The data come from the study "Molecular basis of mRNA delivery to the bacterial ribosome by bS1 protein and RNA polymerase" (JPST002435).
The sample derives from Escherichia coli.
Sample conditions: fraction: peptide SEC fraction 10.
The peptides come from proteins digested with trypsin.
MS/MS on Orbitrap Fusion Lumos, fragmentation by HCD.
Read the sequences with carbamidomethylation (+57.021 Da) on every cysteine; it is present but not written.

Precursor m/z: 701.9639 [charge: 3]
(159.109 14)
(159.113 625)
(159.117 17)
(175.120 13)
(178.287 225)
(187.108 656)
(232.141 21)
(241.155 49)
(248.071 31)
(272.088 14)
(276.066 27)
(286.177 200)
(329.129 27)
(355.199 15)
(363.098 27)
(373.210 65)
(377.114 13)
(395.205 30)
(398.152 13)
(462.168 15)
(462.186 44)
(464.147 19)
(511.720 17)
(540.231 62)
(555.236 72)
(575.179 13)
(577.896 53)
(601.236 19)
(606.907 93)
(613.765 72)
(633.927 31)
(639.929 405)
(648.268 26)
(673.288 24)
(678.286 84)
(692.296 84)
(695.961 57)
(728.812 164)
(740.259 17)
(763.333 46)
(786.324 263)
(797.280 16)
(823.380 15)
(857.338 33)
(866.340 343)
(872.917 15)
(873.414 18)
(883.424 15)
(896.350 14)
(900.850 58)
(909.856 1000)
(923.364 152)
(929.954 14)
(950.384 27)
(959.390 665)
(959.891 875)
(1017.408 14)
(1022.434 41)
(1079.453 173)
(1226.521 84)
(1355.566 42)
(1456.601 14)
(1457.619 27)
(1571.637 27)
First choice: not identified